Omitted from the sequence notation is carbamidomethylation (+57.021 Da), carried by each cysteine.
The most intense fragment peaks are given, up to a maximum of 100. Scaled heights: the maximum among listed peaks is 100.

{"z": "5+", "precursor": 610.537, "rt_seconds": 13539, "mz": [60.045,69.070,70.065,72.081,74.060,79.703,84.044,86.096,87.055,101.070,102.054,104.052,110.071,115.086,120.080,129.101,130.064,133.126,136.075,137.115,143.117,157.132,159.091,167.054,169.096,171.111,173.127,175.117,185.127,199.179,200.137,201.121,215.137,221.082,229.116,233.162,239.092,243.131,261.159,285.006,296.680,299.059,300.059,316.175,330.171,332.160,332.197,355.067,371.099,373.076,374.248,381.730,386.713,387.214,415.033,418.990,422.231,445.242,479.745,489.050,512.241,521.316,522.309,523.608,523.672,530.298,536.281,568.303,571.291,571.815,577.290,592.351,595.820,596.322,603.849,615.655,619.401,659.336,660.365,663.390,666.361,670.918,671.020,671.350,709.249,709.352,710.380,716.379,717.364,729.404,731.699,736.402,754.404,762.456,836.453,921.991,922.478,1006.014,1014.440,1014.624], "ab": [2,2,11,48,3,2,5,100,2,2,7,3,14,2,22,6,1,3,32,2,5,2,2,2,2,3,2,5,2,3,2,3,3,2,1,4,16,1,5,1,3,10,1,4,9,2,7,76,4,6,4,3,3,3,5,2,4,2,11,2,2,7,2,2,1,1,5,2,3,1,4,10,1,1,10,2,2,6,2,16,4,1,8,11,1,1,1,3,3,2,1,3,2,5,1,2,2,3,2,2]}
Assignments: 175.12 y1 +R, 374.25 y3 +AK, 521.32 y4 +F, 261.16 y4^2, 592.35 y5 +A, 296.68 y5^2, 663.39 y6 +A, 332.20 y6^2, 762.46 y7 +V, 381.73 y7^2, 603.85 y11^2, 596.32 y26^5, 659.34 b5, 330.17 b5^2, 386.71 b6^2 +L, 422.23 b7^2 +A, 479.75 b8^2 +D, 536.28 b9^2 +L, 666.36 b11^2 +FL, 577.29 b15^3, 921.99 b16^2 +L, 1006.01 b18^2 +PA, 671.02 b18^3, 754.40 b6-18, 143.12 int. VA-28, 157.13 int. LA-28, 169.10 int. PA, 171.11 int. VA, 173.13 int. LS-28, 185.13 int. LA, 200.14 int. AK, 201.12 int. LS, 229.12 int. DL, 332.16 int. PAY, 445.24 int. LPAY, 60.05 immonium S, 70.07 immonium P, 72.08 immonium V, 86.10 immonium L/I, 110.07 immonium H, 120.08 immonium F, 136.08 immonium Y, 671.35 b18^3 M+1
First choice: ARFFHLADLFLSSSHLPAYLVAAFAKR [high]
PTMs: none
Elemental formula: C146H218N38O34
Calculated monoisotopic mass: 3047.6498 Da
From protein: Nucleolar complex protein 4 homolog (NOC4L, Q9BVI4)
Organism: Homo sapiens
Order taken from the database: R2-H5, F10-L11, S12-H15, P17-A18, Y19-L20, A25-K26

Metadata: The sample under study is from Homo sapiens. Conditions of this sample: strain: U2OS; material: cells; method: SILAC labelling, Q Exactive. The protein sample was treated with trypsin for digestion. Which fragmentation method? HCD.